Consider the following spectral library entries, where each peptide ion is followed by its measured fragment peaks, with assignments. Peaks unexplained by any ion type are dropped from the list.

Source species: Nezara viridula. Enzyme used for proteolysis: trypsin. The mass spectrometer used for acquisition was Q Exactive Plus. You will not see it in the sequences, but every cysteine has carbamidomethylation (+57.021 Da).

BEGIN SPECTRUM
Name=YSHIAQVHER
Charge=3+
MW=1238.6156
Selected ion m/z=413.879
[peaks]
* 86.0970 -> 755 <imm(L/I)>
* 101.0716 -> 143 <imm(Q)>
* 102.0554 -> 533 <imm(E)>
* 110.0716 -> 754 <imm(H)>
* 136.0758 -> 1000 <imm(Y)>
* 175.1190 -> 308 <y1>
* 197.1026 -> 77 <int. SH-28>
* 207.0887 -> 54 <int. SH-18>
* 221.1142 -> 218 <y3^2>
* 223.1082 -> 202 <a2>
* 223.1552 -> 228 <int. HI-28>
* 225.0979 -> 526 <int. SH>
* 251.1018 -> 55 <b2>
* 251.1515 -> 148 <int. HI>
* 304.1606 -> 220 <y2>
* 326.1652 -> 88 <y5-17^2>
* 330.5139 -> 493 <y8^3>
* 359.5237 -> 296 <y9^3>
* 370.1527 -> 51 <b3-18>
* 370.1968 -> 220 <y6^2>
* 388.1621 -> 96 <b3>
* 426.7403 -> 123 <y7^2>
* 441.2208 -> 370 <y3>
* 495.2737 -> 164 <y8^2>
* 538.7822 -> 109 <y9^2>
* 540.2833 -> 189 <y4>
* 668.3474 -> 95 <y5>
* 739.3852 -> 356 <y6>
* 852.4678 -> 256 <y7>
END SPECTRUM
Confidence in the match: very high, 99%

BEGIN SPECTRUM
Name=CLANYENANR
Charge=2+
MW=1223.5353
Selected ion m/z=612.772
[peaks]
* 86.0968 -> 169 <imm(L/I)>
* 133.0429 -> 137 <a1>
* 136.0754 -> 54 <imm(Y)>
* 175.1188 -> 55 <y1>
* 246.1265 -> 1000 <a2>
* 274.1211 -> 340 <b2>
* 345.1572 -> 284 <b3>
* 474.2426 -> 123 <y4>
* 603.2797 -> 217 <y5>
* 766.3394 -> 265 <y6>
* 863.3704 -> 42 <y7-17>
* 880.3895 -> 419 <y7>
* 951.4243 -> 802 <y8>
END SPECTRUM
Confidence in the match: very high, 99%

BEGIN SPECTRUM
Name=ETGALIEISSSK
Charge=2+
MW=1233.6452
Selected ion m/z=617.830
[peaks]
* 86.0969 -> 975 <imm(L/I)>
* 102.0552 -> 117 <a1>
* 129.1023 -> 580 <y1-18>
* 130.0860 -> 158 <y1-17>
* 147.1127 -> 731 <y1>
* 203.1028 -> 211 <a2>
* 213.0870 -> 187 <b2-18>
* 230.1131 -> 90 <int. TGA>
* 231.0965 -> 148 <b2>
* 270.1088 -> 204 <b3-18>
* 288.1183 -> 115 <b3>
* 321.1771 -> 168 <y3>
* 341.1453 -> 773 <b4-18>
* 359.1563 -> 102 <b4>
* 408.2087 -> 419 <y4>
* 454.2307 -> 292 <b5-18>
* 521.2932 -> 302 <y5>
* 632.3271 -> 145 <y6-18>
* 650.3345 -> 838 <y6>
* 763.4196 -> 1000 <y7>
* 876.5027 -> 559 <y8>
* 1004.5626 -> 435 <y10>
END SPECTRUM
Confidence in the match: very high, 99%

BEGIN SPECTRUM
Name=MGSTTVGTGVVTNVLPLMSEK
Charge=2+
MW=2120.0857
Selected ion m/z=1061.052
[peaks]
* 147.1122 -> 20 <y1>
* 258.1443 -> 19 <y2-18>
* 276.1015 -> 19 <b3>
* 342.1834 -> 21 <int. PLM>
* 359.1384 -> 65 <b4-18>
* 363.1868 -> 164 <y3>
* 414.2357 -> 24 <int. VVTN>
* 460.1863 -> 139 <b5-18>
* 478.1976 -> 51 <b5>
* 494.2293 -> 121 <y4>
* 549.2693 -> 25 <a6>
* 559.2542 -> 164 <b6-18>
* 577.2626 -> 22 <b6>
* 616.2753 -> 20 <b7-18>
* 686.3508 -> 45 <y6-18>
* 704.3643 -> 1000 <y6>
* 717.3249 -> 57 <b8-18>
* 774.3433 -> 54 <b9-18>
* 817.4489 -> 278 <y7>
* 873.4168 -> 65 <b10-18>
* 891.4225 -> 57 <b10>
* 916.5114 -> 58 <y8>
* 972.4783 -> 45 <b11-18>
* 1030.5590 -> 112 <y9>
* 1131.6063 -> 285 <y10>
* 1230.6729 -> 309 <y11>
* 1329.7443 -> 77 <y12>
* 1386.7664 -> 280 <y13>
* 1417.7220 -> 20 <b15>
* 1526.8311 -> 59 <y15-18>
* 1527.8313 -> 77 <y15-18+i>
* 1544.8352 -> 549 <y15>
* 1643.8972 -> 127 <y16>
* 1744.9508 -> 27 <y17>
* 1745.9543 -> 47 <y17+i>
END SPECTRUM
Confidence in the match: very high, 99%